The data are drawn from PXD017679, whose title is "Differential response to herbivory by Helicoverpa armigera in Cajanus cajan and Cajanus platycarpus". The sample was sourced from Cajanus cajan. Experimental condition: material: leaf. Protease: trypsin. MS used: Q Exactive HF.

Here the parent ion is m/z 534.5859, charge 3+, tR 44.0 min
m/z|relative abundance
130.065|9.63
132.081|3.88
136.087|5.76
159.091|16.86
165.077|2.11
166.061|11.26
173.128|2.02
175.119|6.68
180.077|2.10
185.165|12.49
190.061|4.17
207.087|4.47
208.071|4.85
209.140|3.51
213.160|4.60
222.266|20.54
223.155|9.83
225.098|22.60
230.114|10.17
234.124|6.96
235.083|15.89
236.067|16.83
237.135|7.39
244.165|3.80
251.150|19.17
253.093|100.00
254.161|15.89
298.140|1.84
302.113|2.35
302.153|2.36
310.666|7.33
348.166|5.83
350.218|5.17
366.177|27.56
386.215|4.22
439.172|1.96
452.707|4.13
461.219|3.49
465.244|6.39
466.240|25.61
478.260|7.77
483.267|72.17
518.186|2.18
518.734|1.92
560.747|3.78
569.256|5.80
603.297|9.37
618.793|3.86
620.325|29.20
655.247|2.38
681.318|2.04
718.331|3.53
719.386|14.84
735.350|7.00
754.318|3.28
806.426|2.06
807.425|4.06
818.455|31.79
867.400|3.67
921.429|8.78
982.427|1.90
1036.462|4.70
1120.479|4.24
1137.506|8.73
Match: DHIVTDWDHPRPN - secure, 99%
PTMs: none
Formula: C70H100N22O22
Theoretical neutral mass: 1600.7383 Da
Backbone bonds with an ion: 10 of 12
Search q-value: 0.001
Protein match: (S)-2-hydroxy-acid oxidase (KK1_014425, A0A151SW34)
Residues: 352-364
Measured neutral mass: 1600.736 Da
Residues the ladder does not order: D1-H2, P12-N13
Fragment ions: 253.093 is b2, 483.267 is y4, 620.325 is y5, 366.177 is b3, 466.240 is y4-17, 225.098 is a2, 251.150 is internal-HI, 159.091 is imm. W, 235.083 is b2-18, 254.161 is internal-PR, 185.165 is internal-IV-28, 230.114 is y2, 223.155 is internal-HI-28, 603.297 is y5-17, 921.429 is y7, 1137.506 is y9, 310.666 is y5^2, 735.350 is y6, 465.244 is b4, 348.166 is b3-18, 569.256 is y9^2, 350.218 is internal-HIV, 1036.462 is y8, 213.160 is internal-IV, 1120.479 is y9-17, 386.215 is y3, 452.707 is y7-17^2, 618.793 is y10^2, 560.747 is y9-17^2, 867.400 is b7, 718.331 is y6-17, 461.219 is y7^2, 302.153 is y5-17^2, 302.113 is internal-DW, 518.186 is internal-TDWD, 681.318 is b6, 439.172 is internal-WDH, 518.734 is y8^2, 982.427 is b8